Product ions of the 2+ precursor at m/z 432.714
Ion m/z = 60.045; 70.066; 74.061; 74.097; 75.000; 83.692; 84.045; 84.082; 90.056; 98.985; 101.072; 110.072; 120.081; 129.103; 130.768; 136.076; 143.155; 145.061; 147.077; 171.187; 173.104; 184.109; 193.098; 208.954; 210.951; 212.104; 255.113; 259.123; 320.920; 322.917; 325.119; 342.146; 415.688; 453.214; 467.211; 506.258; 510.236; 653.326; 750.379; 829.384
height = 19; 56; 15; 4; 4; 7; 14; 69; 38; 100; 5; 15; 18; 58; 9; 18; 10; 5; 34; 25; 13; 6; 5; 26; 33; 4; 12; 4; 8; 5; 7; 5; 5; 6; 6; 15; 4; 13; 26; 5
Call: NPFKGSSGA
P(correct): 0.99
Chemical formula: C37H57N11O13 | Monoisotopic mass: 863.4137 Da | Cleavages seen: 5 of 8 | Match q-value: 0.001 | Precursor neutral mass: 863.413 Da
Ions assigned:
* 90.056 = y1
* 147.077 = y2
* 506.258 = y6
* 653.326 = y7
* 750.379 = y8
* 212.104 = b2
* 342.146 = b3-NH3
* 184.109 = a2
* 60.045 = imm S
* 70.066 = imm P
* 84.082 = imm K-NH3
* 120.081 = imm F

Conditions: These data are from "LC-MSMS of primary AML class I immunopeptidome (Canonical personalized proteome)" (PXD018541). Source organism: Homo sapiens. The sample: material: leukemic blasts; clinical group: acute myeloid leukemia; extract: MHC class I peptides. No digest: the peptides were measured without adding a protease. Instrument | Q Exactive HF.